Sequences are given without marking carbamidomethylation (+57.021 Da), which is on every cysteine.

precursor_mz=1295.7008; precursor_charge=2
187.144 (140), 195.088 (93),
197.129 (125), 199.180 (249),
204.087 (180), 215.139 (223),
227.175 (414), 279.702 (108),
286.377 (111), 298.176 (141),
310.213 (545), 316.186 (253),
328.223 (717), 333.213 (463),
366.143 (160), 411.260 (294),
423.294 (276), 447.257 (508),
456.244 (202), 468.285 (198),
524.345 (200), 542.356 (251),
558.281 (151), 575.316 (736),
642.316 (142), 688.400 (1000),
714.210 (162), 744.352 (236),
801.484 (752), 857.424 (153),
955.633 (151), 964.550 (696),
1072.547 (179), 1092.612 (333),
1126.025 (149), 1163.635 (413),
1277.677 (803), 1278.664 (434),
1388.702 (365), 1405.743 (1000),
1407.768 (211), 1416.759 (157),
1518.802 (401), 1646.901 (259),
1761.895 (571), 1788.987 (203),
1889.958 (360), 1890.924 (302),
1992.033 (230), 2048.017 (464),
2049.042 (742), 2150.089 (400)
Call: IITITGTQ(deam)DQIQNAQYLLQNSVK
Reliability: 0.85
Runners-up: none close
Mods: deamidation on Q8
Calculated monoisotopic mass: 2589.3650 Da
Bonds covered: 19 of 22
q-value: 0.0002
Protein: Heterogeneous nuclear ribonucleoprotein K (Hnrnpk, P61979)
Residues: 434-456
Neutral mass: 2589.387 Da
Order not fixed by the main ion series: S21-K23
Fragment annotation: int. IT-CO at 187.144; int. IT-H2O at 197.129; a(2) at 199.180; int. IT at 215.139; b(2) at 227.175; b(3)-H2O at 310.213; y(3)-NH3 at 316.186; b(3) at 328.223; y(3) at 333.213; b(4)-H2O at 423.294; y(4) at 447.257; b(5)-H2O at 524.345; b(5) at 542.356; y(5)-NH3 at 558.281; y(5) at 575.316; y(6) at 688.400; y(7) at 801.484; y(8) at 964.550; b(10) at 1072.547; y(9) at 1092.612; y(10) at 1163.635; y(11) at 1277.677; y(12)-NH3 at 1388.702; y(12) at 1405.743; y(13) at 1518.802; y(14) at 1646.901; y(15) at 1761.895; y(16) at 1890.924; y(17) at 1992.033; y(18) at 2049.042; y(19) at 2150.089

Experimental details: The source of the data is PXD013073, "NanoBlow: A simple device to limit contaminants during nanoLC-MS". The analysed material came from Mus musculus. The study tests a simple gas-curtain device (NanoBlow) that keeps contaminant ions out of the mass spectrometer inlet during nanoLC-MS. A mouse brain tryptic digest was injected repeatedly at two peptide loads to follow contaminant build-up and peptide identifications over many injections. Sample details: material: brain tryptic digest; dose: 100 ng peptide injected. Enzyme used for proteolysis: trypsin. Mass spectrometer: Q Exactive. Fragmentation method: HCD.